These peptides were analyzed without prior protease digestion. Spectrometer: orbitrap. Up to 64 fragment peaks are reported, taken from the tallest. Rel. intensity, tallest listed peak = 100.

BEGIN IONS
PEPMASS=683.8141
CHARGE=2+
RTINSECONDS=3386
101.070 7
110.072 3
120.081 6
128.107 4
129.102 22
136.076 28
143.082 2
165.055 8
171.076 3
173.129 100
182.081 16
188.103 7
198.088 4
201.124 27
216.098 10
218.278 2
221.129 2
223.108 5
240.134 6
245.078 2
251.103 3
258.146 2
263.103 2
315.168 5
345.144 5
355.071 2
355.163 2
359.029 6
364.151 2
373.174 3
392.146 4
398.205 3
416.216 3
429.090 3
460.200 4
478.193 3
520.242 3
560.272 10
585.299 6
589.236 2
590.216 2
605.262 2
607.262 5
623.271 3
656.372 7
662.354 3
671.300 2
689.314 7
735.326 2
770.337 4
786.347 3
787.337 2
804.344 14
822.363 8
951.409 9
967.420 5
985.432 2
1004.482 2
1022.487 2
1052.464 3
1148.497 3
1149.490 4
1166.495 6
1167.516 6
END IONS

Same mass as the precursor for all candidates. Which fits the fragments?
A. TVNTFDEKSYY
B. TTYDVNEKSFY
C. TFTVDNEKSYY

(A)
The counts of b and y ions that match are 12 for A, 1 for B and 5 for C.

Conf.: 99%
Annotated peaks:
120.08: immonium F
136.08: immonium Y
173.13: a2+
182.08: y1+
188.10: internal-NT-CO
198.09: internal-NT-H2O
201.12: b2+
216.10: internal-NT
223.11: internal-SY-CO
240.13: internal-EK-H2O
245.08: internal-DE
251.10: internal-SY
258.15: internal-EK
263.10: internal-FD
315.17: b3+
345.14: y2+
355.16: internal-DEK-H2O
364.15: internal-TFD
373.17: internal-DEK
392.15: internal-FDE
398.21: b4-H2O+
416.22: b4+
478.19: internal-NTFD
520.24: internal-FDEK
560.27: y4+
671.30: y5-H2O+
689.31: y5+
804.34: y6+
951.41: y7+
1004.48: b9-H2O+
1022.49: b9+
1052.46: y8+
1148.50: y9-H2O+
1149.49: y9-NH3+
1166.50: y9+
1167.52: b10-H2O+